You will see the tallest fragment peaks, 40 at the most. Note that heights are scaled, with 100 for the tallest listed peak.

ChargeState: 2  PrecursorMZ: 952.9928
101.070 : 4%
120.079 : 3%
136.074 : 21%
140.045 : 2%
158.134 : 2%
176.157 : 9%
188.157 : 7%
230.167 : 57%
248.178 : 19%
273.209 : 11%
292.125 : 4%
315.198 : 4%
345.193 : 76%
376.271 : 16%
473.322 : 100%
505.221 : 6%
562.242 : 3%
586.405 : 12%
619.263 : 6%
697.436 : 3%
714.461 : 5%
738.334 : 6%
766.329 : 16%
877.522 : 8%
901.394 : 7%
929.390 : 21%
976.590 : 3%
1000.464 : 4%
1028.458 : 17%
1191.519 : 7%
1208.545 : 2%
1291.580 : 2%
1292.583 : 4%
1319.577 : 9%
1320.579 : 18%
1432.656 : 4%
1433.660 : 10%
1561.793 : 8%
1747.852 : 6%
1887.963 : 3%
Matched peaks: y1 +K[TMT6plex] at 376.271; y2 +P at 473.322; y3 +L at 586.405; y4 +Q at 714.461; y5 +Y at 877.522; y6 +V at 976.590; b1 +[TMT6plex]-N[Deamidated] at 345.193; b2 +C[Carbamidomethyl] at 505.221; b3 +G at 562.242; b4 +G at 619.263; b5 +F at 766.329; b6 +Y at 929.390; b7 +V at 1028.458; b8 +Y at 1191.519; b9 +Q at 1319.577; b10 +L at 1432.656; y4-NH3 at 697.436; a5 at 738.334; a6 at 901.394; a7 at 1000.464; a9 at 1291.580; int(YQ) at 292.125; Imm-Q at 101.070; Imm-F at 120.079; Imm-Y at 136.074; whole tag at 230.167
Best hit: [TMT6plex]-N[Deamidated]C[Carbamidomethyl]GGFYVYQLPK[TMT6plex]
Assignment confidence: 0.99
Modified residues: a TMT 6/10/11-plex tag on the N-terminus, deamidation on N1, carbamidomethylation on C2 and a TMT 6/10/11-plex tag on K12; Formula: C83[13C]8H135N17[15N]2O23S; Precursor mass error: -10.4 ppm; Matched intensity: 80%; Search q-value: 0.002

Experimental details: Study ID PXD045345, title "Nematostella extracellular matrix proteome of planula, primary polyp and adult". The biological material was derived from Nematostella vectensis. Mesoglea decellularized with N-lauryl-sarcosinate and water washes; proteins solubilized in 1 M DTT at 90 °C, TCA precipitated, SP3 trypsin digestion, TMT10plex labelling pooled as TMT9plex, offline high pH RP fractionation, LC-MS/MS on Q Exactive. Recorded for this sample: material: decellularized mesoglea (extracellular matrix). The digesting enzyme was trypsin. MS used: Q Exactive.